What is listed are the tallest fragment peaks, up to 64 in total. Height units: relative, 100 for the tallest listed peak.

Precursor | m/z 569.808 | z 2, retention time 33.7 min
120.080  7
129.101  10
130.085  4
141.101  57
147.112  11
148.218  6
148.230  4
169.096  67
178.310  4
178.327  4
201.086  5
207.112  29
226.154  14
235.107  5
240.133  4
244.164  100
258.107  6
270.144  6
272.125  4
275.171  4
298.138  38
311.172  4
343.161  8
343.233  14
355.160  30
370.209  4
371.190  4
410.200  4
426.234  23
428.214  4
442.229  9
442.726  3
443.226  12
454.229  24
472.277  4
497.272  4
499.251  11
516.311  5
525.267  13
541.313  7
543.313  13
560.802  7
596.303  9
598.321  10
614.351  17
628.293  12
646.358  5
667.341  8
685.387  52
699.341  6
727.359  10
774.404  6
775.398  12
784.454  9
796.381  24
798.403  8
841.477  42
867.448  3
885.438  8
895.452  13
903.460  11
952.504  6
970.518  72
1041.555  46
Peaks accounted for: y2+ = 244.16 | y10+ = 970.52 | b2+ = 169.10 | a2+ = 141.10 | y7+ = 685.39 | y11+ = 1041.56 | y9+ = 841.48 | b3+ = 298.14 | b4+ = 355.16 | b5+ = 454.23 | b9+ = 796.38 | a5+ = 426.23 | y6+ = 614.35 | y3+ = 343.23 | y2-H2O+ = 226.15 | b10+ = 895.45 | y5+ = 543.31 | b6+ = 525.27 | y1+ = 147.11 | y1-H2O+ = 129.10 | y8+ = 784.45 | b7+ = 596.30 | b8+ = 667.34 | internal-AAAE = 343.16 | precursor-H2O++ = 560.80 | internal-AEG = 258.11 | a3+ = 270.14 | y10-H2O+ = 952.50 | internal-AE = 201.09 | internal-AAEV = 371.19 | y1-NH3+ = 130.09 | a6+ = 497.27 | internal-AAE = 272.13 | y4+ = 472.28
Leading candidate: PAEGVAAAEVPK
ID confidence: 99%
Other contenders: nothing close
Mods: none | Molecular formula: C50H83N13O17 | Stretches of unproven order: none

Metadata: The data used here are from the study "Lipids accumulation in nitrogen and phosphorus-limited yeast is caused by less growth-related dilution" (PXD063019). Organisms in this study: Yarrowia lipolytica and Rhodotorula toruloides. Sample conditions: strain: IFO0880; material: cells; method: label-free data-dependent acquisition, Orbitrap Fusion Lumos. Cleaved with trypsin. The technique used to fragment the peptides was HCD.